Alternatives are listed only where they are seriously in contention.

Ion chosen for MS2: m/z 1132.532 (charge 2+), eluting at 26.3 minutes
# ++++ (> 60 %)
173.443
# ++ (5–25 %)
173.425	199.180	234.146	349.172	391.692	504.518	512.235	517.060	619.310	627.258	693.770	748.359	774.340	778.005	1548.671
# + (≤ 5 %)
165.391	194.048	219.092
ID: IIGDHTEKYAQAYFDYDSK [0.90]
Modifications: none; Elemental formula: C103H146N24O34; Monoisotopic mass: 2263.0433 Da; Intensity explained: 35%; Backbone bonds with an ion: 5 of 18; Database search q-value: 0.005; Source protein: Pyruvate:ferredoxin oxidoreductase (pfo, Q183B6); Protein's organism: Clostridioides difficile; Observed mass: 2263.049 Da; Order not fixed by the main ion series: I1-Y13, S18-K19
Peak labels:
a2: 199.180
y2: 234.146
y3: 349.172
y4: 512.235
b6-H2O: 619.310
y5: 627.258
b7-H2O: 748.359
y6: 774.340

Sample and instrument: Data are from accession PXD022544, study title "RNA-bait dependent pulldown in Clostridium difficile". Sample: Clostridioides difficile 630. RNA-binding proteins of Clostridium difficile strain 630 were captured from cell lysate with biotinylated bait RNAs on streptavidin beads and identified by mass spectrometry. The sample: strain: 630; material: cell lysate; extract: RNA-bait pull-down eluate (streptavidin beads). Digestion protease: trypsin. Mass spectrometer Orbitrap Fusion, fragmentation HCD.